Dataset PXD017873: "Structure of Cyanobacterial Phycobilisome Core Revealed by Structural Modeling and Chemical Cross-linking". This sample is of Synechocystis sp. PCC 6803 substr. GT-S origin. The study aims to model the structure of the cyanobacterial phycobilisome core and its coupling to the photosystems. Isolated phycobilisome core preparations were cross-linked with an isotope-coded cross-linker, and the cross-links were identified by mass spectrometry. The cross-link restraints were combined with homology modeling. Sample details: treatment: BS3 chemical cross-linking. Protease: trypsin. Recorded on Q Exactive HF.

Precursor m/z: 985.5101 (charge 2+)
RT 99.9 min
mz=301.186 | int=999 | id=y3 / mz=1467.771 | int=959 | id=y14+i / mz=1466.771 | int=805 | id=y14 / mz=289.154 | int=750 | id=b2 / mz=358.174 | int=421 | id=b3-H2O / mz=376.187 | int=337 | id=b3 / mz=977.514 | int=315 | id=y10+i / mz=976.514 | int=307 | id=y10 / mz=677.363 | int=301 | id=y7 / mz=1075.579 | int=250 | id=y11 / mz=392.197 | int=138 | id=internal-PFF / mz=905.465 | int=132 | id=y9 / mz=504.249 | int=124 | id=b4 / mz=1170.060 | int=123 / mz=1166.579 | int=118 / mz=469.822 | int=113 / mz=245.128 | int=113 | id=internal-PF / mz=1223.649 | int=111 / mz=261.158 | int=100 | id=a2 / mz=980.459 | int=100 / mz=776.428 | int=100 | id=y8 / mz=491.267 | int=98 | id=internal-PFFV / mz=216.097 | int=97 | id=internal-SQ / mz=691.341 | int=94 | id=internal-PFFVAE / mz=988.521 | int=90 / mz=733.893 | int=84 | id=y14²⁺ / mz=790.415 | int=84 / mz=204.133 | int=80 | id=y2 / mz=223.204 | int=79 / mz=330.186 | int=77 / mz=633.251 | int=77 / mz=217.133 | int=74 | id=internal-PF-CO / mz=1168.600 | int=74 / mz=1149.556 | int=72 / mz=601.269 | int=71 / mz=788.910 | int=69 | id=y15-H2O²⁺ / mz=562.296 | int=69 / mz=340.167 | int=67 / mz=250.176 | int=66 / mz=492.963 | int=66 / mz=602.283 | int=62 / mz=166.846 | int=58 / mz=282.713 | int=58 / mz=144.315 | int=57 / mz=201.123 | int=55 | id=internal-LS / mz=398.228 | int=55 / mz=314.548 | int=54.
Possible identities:
- [Formyl]-FLSQPFFVAEVFTGAPGK | moderate
- FLS[Formyl]QPFFVAEVFTGAPGK | very weak
These differ only in where the modification sits.
Measured neutral mass: 1969.006 Da